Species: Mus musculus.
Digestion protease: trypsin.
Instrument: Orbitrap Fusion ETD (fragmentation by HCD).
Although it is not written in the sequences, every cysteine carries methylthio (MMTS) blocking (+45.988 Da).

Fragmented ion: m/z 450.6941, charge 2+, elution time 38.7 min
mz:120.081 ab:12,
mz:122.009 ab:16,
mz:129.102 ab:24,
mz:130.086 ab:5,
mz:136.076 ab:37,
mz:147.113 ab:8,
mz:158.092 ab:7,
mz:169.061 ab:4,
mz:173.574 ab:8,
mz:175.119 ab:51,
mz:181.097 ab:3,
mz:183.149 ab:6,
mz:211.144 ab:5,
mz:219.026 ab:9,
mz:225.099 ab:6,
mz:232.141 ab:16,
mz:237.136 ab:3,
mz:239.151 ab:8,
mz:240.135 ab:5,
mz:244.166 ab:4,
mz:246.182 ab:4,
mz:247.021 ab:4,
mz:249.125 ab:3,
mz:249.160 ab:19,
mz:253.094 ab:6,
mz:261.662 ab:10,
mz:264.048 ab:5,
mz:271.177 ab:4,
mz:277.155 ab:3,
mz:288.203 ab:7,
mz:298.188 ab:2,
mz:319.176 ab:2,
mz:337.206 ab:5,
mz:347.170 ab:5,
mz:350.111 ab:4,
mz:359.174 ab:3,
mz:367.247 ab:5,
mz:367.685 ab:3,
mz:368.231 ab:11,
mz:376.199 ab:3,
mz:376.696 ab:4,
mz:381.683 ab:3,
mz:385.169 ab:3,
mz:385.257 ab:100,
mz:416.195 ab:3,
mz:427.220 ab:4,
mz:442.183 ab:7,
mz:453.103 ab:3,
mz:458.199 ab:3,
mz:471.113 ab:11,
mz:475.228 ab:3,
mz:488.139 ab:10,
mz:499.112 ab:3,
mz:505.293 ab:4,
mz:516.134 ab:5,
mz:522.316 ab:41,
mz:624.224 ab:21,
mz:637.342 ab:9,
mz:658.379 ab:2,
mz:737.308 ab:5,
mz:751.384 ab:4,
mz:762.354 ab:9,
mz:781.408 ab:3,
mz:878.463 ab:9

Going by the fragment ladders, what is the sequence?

For the precursor at m/z 450.6941 in charge state 2+, the neutral mass is 899.374 Da.

y ions in order from the C-terminus, measured from water plus a proton (19.018):
y1 175.119: +156.101 = R
y2 288.203: +113.084 = L/I
y3 385.257: +97.054 = P
y4 522.316: +137.059 = H
y5 637.342: +115.026 = D
y6 751.384: +114.042 = N
Step from the final y ion to the whole peptide (MH+): 149.00 = C(+45.99)

In the b series, reading runs from the N-terminus and begins at a proton (1.007):
b2 264.048: +263.041 = tentatively C(+45.99) + N, order unknown
b4 516.134: +252.086 = tentatively D + H, order unknown
How far from the last b ion to MH+ minus water? 366.24 = an open gap

We match the spectrum to CNDHPIR, calculated mass 899.374 Da. The steps do not tell L from I, so the letters chosen there are not shown by the ladders.

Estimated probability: 99%
Ions assigned: y3 = 385.257; y1 = 175.119; y4 = 522.316; a1 = 122.009; y3-17 = 368.231; y4^2 = 261.662; a4 = 488.139; y5 = 637.342; y2 = 288.203; parent-17^2 = 442.183; y1-17 = 158.092; int PI-28 = 183.149; int DH-28 = 225.099; int DH = 253.094; b4 = 516.134; b2 = 264.048; int PI = 211.144; y3-18 = 367.247; y6 = 751.384; y2-17 = 271.177; y4-17 = 505.293; b2-17 = 247.021; y6^2 = 376.199; y6-17^2 = 367.685; b4-17 = 499.112; y5^2 = 319.176